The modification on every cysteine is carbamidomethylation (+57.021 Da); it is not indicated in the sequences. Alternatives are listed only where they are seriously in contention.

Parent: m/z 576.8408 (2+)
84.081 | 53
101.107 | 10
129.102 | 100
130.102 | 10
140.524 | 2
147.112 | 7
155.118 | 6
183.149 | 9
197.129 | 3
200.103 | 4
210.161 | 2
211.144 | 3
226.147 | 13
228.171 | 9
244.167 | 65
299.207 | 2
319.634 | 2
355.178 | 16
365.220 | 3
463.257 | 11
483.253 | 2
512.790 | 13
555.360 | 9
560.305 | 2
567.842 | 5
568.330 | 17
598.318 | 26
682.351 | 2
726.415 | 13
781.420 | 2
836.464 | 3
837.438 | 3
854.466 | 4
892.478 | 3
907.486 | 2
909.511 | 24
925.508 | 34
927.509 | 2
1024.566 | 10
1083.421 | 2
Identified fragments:
- y1, 147.112
- y2, 244.167
- y5, 598.318
- y6, 726.415
- y7, 854.466
- y8, 925.508
- y8 2+, 463.257
- y9, 1024.566
- y9 2+, 512.790
- b2, 228.171
- b3, 299.207
- b5, 555.360
- b8, 909.511
- y1-H2O, 129.102
- y4-H2O, 483.253
- y7-H2O, 836.464
- y7-NH3, 837.438
- b2-H2O, 210.161
- b2-NH3, 211.144
- b8-NH3, 892.478
- a1, 101.107
- p-NH3 2+, 568.330
- internal AQ, 200.103
- Imm-K-NH3, 84.081
Call: KVAQKPQEPK
Certainty: 99%
Elemental formula: C51H89N15O15; Calculated mass: 1151.6663 Da; Precursor mass error: +0.7 ppm; Matched intensity: 84%; Cleavages seen: 7 of 9; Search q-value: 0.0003; Observed mass: 1151.667 Da; Order not fixed by the main ion series: P6-E8

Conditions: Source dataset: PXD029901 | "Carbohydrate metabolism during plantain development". This sample is of Musa AAB Group origin. Conditions of this sample: material: fruit pulp; extract: phenol extraction, ammonium acetate precipitation, tryptic digest. The protein sample was treated with trypsin for digestion. MS used: Q Exactive.